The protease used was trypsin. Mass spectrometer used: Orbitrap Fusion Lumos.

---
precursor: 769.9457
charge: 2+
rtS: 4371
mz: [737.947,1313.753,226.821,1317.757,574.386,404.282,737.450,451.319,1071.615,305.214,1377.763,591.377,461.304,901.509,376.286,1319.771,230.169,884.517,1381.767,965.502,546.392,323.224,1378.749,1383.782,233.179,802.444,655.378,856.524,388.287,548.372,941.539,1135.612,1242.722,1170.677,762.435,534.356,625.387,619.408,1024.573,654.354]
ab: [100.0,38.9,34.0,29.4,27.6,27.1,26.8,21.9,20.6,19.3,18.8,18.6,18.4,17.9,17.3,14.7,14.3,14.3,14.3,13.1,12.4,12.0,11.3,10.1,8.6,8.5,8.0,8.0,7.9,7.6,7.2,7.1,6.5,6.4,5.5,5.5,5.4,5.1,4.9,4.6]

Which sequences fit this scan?
[TMTpro]-VGIYFGM[Oxidation]K[TMTpro] (prob. 99%)

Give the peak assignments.
451.319 y1 | 655.378 y3 | 802.444 y4 | 965.502 y5 | 1135.612 y7 | 404.282 b1 | 461.304 b2 | 574.386 b3 | 737.450 b4 | 884.517 b5 | 941.539 b6 | 534.356 y2-CH4SO | 591.377 y3-CH4SO | 901.509 y5-CH4SO | 1071.615 y7-CH4SO | 1024.573 b7-CH4SO | 376.286 a1 | 546.392 a3 | 856.524 a5 | 737.947 precursor-CH4SO++ | 305.214 intact tag

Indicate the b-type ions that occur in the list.
b1, b2, b3, b4, b5 and b6.

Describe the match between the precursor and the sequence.
Error in ppm: -3.6 (calculated m/z 769.9485).

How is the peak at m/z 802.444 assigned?
The ion at m/z 802.444 is y4, corresponding to the last 4 residues (FGMK), charge 1+.

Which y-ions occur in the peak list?
y1, y3, y4, y5 and y7.